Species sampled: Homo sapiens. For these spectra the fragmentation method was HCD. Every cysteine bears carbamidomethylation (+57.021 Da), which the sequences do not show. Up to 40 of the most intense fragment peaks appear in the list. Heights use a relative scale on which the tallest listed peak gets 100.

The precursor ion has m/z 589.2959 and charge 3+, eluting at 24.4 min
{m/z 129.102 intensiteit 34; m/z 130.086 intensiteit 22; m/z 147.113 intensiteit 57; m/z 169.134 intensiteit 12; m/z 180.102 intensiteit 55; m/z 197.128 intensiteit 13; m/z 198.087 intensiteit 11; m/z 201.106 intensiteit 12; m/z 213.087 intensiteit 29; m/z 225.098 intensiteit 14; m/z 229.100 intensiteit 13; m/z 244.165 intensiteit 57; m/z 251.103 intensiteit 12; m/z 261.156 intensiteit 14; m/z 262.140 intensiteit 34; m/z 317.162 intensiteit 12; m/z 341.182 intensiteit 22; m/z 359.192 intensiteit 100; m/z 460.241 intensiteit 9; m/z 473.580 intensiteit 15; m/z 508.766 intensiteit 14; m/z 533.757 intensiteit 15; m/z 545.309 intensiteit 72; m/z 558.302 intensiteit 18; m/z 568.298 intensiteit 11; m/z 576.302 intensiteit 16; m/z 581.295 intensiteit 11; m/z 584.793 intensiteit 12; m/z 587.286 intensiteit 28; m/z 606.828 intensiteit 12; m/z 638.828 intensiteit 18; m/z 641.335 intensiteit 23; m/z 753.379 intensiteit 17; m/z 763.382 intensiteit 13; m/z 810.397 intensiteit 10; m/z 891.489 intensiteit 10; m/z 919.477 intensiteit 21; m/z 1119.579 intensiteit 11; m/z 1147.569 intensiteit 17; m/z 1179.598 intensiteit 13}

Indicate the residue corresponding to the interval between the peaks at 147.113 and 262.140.
Difference 115.027, in line with aspartate (D) (residue mass 115.027).

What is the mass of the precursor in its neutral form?
1764.866 Da, calculated as (m/z − 1.00728) × 3.

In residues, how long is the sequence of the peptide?
16 residues in total.

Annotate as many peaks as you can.
* 129.102 = y1-18
* 130.086 = y1-17
* 147.113 = y1
* 180.102 = y3(2+)
* 197.128 = b2-64
* 201.106 = internal-PM-28
* 213.087 = internal-PD
* 225.098 = internal-SH
* 229.100 = internal-PM
* 262.140 = y2
* 341.182 = y3-18
* 359.192 = y3
* 473.580 = y13(3+)
* 581.295 = b11-18(2+)
* 584.793 = y11(2+)
* 587.286 = y5
* 638.828 = b12(2+)
* 641.335 = y12(2+)
* 753.379 = y14(2+)
* 1179.598 = b11

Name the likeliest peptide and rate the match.
1) LM(ox)SHLGRPDGVPMPDK	0.99